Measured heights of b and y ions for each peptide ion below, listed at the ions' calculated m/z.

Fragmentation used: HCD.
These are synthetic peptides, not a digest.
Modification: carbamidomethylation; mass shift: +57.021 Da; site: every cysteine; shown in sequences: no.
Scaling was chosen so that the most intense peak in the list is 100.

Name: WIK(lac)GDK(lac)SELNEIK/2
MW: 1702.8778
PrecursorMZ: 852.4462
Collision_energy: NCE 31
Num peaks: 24
147.11 32 y1
260.20 19 y2
300.17 26 b2
389.24 6 y3
500.29 38 b3
503.28 35 y4
557.31 4 b4
616.37 12 y5
658.33 3 b10²⁺
672.34 9 b5
702.86 60 y11²⁺
745.41 14 y6
759.41 9 y12²⁺
832.44 33 y7
872.45 3 b6
959.48 1 b7
1032.56 19 y8
1088.53 8 b8
1147.58 22 y9
1201.61 1 b9
1204.61 100 y10
1315.65 1 b10
1404.72 77 y11
1517.81 8 y12

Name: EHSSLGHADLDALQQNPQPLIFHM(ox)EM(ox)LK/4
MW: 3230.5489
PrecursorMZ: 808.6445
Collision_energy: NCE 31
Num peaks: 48
147.11 77 y1
260.20 13 y2
267.11 40 b2
354.14 24 b3
374.67 12 b7²⁺
407.23 4 y3
410.19 8 b8²⁺
441.17 3 b4
467.70 22 b9²⁺
492.24 10 b14³⁺
505.93 13 y12³⁺
536.27 3 y4
540.76 1 y8²⁺
581.76 30 b11²⁺
611.28 4 b6
617.28 100 b12²⁺
645.83 28 y10²⁺
673.82 4 b13²⁺
683.31 2 y5
709.86 2 y11²⁺
737.85 32 b14²⁺
748.34 16 b7
758.39 16 y12²⁺
801.88 17 b15²⁺
815.41 15 y13²⁺
819.37 11 b8
820.37 16 y6
858.90 4 b16²⁺
907.43 5 b17²⁺
934.40 8 b9
942.45 5 b25³⁺
967.44 24 y7
1000.01 4 y16²⁺
1019.98 3 b19²⁺
1047.49 3 b10
1076.52 8 b20²⁺
1080.52 16 y8
1162.51 13 b11
1193.61 1 y9
1206.60 7 b22²⁺
1233.55 33 b12
1290.66 54 y10
1346.63 10 b13
1348.65 2 b24²⁺
1418.72 2 y11
1474.69 6 b14
1515.77 5 y12
1629.81 1 y13

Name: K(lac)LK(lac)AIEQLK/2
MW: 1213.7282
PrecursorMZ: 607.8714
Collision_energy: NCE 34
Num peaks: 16
147.11 25 y1
260.20 12 y2
314.21 31 b2
388.26 15 y3
451.27 6 y7²⁺
507.81 2 y8²⁺
514.32 38 b3
517.30 28 y4
585.36 14 b4
630.38 28 y5
698.44 8 b5
701.42 62 y6
827.49 5 b6
901.54 100 y7
955.55 3 b7
1014.62 30 y8

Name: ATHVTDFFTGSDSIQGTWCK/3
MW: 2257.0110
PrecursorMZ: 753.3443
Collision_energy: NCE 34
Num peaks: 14
147.11 83 y1
307.14 74 y2
310.15 49 b3
409.22 44 b4
493.22 40 y3
594.27 26 y4
625.29 37 b6
651.29 100 y5
772.36 78 b7
779.35 48 y6
919.43 29 b8
979.47 21 y8
1077.50 19 b10
1238.55 27 y11

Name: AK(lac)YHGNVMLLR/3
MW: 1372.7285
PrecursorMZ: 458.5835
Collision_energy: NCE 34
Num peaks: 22
175.12 90 y1
272.16 22 b2
286.64 12 b4²⁺
288.20 40 y2
315.16 4 b5²⁺
372.18 16 b6²⁺
401.29 100 y3
435.22 4 b3
470.26 49 y8²⁺
532.33 93 y4
551.79 8 y9²⁺
572.28 6 b4
629.30 23 b5
631.40 20 y5
651.85 10 y10²⁺
743.35 38 b6
745.44 18 y6
802.46 96 y7
842.42 22 b7
939.52 12 y8
973.46 2 b8
1102.58 3 y9